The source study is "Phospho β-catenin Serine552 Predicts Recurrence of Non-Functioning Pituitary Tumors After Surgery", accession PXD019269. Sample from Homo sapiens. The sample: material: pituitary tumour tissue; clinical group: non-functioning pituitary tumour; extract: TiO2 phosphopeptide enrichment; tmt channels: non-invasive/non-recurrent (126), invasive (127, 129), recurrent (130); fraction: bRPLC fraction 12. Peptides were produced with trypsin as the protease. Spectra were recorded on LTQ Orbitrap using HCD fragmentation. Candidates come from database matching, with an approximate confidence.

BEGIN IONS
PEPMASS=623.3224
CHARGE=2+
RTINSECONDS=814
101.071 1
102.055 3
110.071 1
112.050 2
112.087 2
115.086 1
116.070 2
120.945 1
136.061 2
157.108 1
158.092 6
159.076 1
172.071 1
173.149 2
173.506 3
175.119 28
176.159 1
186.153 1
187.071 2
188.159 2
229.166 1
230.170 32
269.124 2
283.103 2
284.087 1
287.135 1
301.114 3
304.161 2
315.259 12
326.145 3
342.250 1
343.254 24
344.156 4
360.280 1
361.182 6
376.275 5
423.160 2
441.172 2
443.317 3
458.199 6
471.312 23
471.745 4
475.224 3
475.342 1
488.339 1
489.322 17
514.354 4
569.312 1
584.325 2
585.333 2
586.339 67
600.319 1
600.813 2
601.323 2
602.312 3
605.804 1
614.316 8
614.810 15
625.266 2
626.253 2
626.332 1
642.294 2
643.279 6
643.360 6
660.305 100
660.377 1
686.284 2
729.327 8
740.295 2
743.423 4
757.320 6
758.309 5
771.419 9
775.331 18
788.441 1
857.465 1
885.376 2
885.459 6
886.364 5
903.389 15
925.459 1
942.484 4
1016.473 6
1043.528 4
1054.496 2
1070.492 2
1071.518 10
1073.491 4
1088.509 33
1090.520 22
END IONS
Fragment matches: 175.119 (y(1) +R), 304.161 (y(2) +E), 361.182 (y(3) +G), 475.224 (y(4) +N), 660.305 (y(6) +GQ), 775.331 (y(7) +N[Deamidated]), 903.389 (y(8) +Q), 343.254 (b(1) +[TMT6plex]-L), 471.312 (b(2) +Q), 586.339 (b(3) +N[Deamidated]), 643.360 (b(4) +G), 771.419 (b(5) +Q), 885.459 (b(6) +N), 942.484 (b(7) +G), 1071.518 (b(8) +E), 157.108 (y(1)-H2O), 158.092 (y(1)-NH3), 287.135 (y(2)-NH3), 344.156 (y(3)-NH3), 458.199 (y(4)-NH3), 642.294 (y(6)-H2O), 643.279 (y(6)-NH3), 757.320 (y(7)-H2O), 758.309 (y(7)-NH3), 885.376 (y(8)-H2O), 886.364 (y(8)-NH3), 569.312 (b(3)-NH3), 626.332 (b(4)-NH3), 925.459 (b(7)-NH3), 1054.496 (b(8)-NH3), 315.259 (a(1)), 443.317 (a(2)), 743.423 (a(5)), 857.465 (a(6)), 1043.528 (a(8)), 614.316 (prec-H2O++), 614.810 (prec-NH3++), 159.076 (internal GE-CO), 172.071 (internal NG), 187.071 (internal GE), 301.114 (internal QN[Deamidated]G), 101.071 (immonium Q), 102.055 (immonium E), 112.087 (immonium R-NH3), 230.170 (cleaved tag)
Match: [TMT6plex]-LQN[Deamidated]GQNGER, 99%
Elemental formula: C47[13C]4H85N16[15N]O19
Calculated monoisotopic mass: 1244.6312 Da
Precursor error: -0.8 ppm
Explained intensity: 74%
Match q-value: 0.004
Protein match: Secretogranin-2 (SCG2, P13521)
Protein positions: 326-334
Organism: Homo sapiens
Neutral mass: 1244.630 Da